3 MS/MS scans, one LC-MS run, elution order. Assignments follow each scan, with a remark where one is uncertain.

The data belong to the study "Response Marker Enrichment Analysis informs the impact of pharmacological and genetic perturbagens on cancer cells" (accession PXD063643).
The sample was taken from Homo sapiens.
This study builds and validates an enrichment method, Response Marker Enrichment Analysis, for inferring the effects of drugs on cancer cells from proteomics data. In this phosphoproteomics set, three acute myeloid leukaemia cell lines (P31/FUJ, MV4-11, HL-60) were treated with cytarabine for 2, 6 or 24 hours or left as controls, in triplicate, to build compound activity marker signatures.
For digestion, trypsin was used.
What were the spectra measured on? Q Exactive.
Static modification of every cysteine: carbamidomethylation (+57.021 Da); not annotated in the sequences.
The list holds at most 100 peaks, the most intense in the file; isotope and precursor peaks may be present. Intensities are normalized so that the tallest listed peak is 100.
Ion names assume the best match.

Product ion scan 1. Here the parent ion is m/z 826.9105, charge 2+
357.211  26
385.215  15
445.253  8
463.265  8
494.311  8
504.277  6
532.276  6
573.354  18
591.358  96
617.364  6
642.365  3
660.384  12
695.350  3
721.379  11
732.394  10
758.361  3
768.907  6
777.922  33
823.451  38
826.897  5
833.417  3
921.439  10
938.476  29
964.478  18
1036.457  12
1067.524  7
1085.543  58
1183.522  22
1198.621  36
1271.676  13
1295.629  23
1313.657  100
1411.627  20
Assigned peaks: 494.31 y4; 591.36 y5 +P; 758.36 y6 +S(+79.97); 921.44 y7 +Y; 1036.46 y8 +D; 1183.52 y9 +F; 1411.63 y11 +DL; 357.21 b3 +LKD; 617.36 b5 +LF; 732.39 b6 +D; 660.38 y6-98; 823.45 y7-98; 938.48 y8-98; 1085.54 y9-98; 1198.62 y10-98; 1313.66 y11-98; 721.38 y12-98^2; 964.48 b8-98; 1271.68 b11-98; 777.92 prec-98^2; 445.25 internal-PPLH
Likeliest peptide: LKDLFDYS(+79.97)PPLHK
Estimated probability: 99%
PTMs: phosphorylation on S8
Elemental formula: C75H114N17O23P
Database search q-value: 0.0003
Taxon: Homo sapiens
Residues the ladder does not order: L1-K2, P10-K13

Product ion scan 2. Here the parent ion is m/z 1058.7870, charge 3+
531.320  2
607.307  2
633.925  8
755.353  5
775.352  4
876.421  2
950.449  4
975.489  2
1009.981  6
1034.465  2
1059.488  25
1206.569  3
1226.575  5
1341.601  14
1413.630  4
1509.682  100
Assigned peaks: 950.45 y8; 1226.58 y10 +FE; 1341.60 y11 +D; 1509.68 y13 +PA; 755.35 y13^2
Likeliest peptide: KSSS(+79.97)GSSDSKESMSTVPADFETDESVLMR
Estimated probability: 5%
Next best: KS(+79.97)SSGSSDSKESMSTVPADFETDESVLMR 5%; KSS(+79.97)SGSSDSKESMSTVPADFETDESVLMR 5%; KSSSGS(+79.97)SDSKESMSTVPADFETDESVLMR 5%; none of these 80%

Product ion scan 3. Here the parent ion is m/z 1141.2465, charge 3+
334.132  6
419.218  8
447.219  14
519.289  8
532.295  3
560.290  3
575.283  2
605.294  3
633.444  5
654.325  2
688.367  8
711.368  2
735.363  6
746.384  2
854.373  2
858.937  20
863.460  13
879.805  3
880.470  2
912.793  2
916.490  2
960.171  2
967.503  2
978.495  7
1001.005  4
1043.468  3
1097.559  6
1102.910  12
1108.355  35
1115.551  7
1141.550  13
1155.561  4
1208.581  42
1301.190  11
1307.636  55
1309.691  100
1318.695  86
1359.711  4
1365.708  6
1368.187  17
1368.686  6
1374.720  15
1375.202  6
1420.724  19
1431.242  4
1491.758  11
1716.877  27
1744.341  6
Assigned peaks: 519.29 y5; 735.36 y7 +TD; 863.46 y8 +K; 978.50 y9 +D; 1208.58 y11 +TE; 1307.64 y12 +V; 654.33 y12^2; 1420.72 y13 +I; 1491.76 y14 +A; 746.38 y14^2; 1716.88 y16 +PQ; 858.94 y16^2; 447.22 b4; 688.37 b6 +LQ; 1001.01 y19-98^2; 1318.70 y25-98^2
Likeliest peptide: LDAFLQPLSKPLS(+79.97)SQPQAIVTEDKTDISSGR
Estimated probability: 45%
Next best: LDAFLQPLSKPLSS(+79.97)QPQAIVTEDKTDISSGR 35%; LDAFLQPLS(+79.97)KPLSSQPQAIVTEDKTDISSGR 10%
Taxon: Homo sapiens